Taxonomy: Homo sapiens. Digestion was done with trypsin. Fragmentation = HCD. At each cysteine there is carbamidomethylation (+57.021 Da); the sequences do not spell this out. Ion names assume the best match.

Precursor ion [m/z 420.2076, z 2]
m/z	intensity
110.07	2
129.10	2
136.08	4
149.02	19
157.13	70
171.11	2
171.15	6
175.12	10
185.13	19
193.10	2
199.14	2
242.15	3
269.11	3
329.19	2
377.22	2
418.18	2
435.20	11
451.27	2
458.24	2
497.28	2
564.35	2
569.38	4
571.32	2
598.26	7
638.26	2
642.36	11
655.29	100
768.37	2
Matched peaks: 136.08 is Imm-Y, 157.13 is a2, 171.11 is internal LG, 175.12 is y1, 185.13 is b2, 242.15 is b3, 418.18 is y3-17, 435.20 is y3, 598.26 is y4, 638.26 is y5-17, 655.29 is y5, 768.37 is y6
Best candidate: ALGYMER, 99%
Calculated monoisotopic mass: 838.4007 Da
Species: Homo sapiens
Measured neutral mass: 838.401 Da
Residues whose order the peaks leave open: M5-E6